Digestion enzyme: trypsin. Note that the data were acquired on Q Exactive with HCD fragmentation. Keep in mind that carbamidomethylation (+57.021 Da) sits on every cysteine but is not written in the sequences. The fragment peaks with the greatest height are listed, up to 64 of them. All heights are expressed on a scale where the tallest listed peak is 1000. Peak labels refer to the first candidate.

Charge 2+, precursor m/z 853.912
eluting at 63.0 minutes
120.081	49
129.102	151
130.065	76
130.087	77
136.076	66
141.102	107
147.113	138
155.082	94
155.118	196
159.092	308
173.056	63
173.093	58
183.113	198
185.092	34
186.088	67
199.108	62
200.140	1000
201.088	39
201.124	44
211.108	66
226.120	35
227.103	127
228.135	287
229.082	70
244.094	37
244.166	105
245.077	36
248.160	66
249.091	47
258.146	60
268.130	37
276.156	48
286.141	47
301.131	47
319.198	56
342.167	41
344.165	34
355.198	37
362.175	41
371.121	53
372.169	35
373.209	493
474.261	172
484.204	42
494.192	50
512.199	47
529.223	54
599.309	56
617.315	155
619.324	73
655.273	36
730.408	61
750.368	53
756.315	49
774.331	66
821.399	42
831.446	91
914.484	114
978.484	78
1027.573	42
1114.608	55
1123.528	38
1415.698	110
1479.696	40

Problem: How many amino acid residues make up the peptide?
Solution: Number of residues: 15.

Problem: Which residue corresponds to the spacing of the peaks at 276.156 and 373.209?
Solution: Measured gap 97.053 versus residue mass 97.053: a match to proline (P).

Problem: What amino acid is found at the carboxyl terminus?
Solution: Lysine (K)

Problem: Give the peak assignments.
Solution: 147.113 is y(1), 276.156 is y(2), 373.209 is y(3), 474.261 is y(4), 617.315 is y(5), 831.446 is y(7), 978.484 is y(8), 1479.696 is y(13), 228.135 is b(2), 529.223 is b(5), 129.102 is y(1)-H2O, 130.087 is y(1)-NH3, 258.146 is y(2)-H2O, 355.198 is y(3)-H2O, 599.309 is y(5)-H2O, 914.484 is y(8)-CH4SO, 1027.573 is y(9)-CH4SO, 1114.608 is y(10)-CH4SO, 1415.698 is y(13)-CH4SO, 211.108 is b(2)-NH3, 268.130 is b(3)-NH3, 512.199 is b(5)-NH3, 200.140 is a(2), 173.056 is internal-GD, 183.113 is internal-SI-H2O, 199.108 is internal-TP, 201.124 is internal-SI, 227.103 is internal-PE, 245.077 is internal-DE, 249.091 is internal-M[Oxidation]T, 286.141 is internal-IGD, 342.167 is internal-E[Methyl]TP, 344.165 is internal-IM[Oxidation]T-H2O, 362.175 is internal-IM[Oxidation]T

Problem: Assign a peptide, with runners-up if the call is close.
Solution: NIGDESIM[Oxidation]TIE[Methyl]TPEK, 0.90

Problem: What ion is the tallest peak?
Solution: Peak m/z 200.140 -> a(2): the first 2 residues (NI), charge 1+, minus CO.

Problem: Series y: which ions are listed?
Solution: y1, y2, y3, y4, y5, y7, y8 and y13.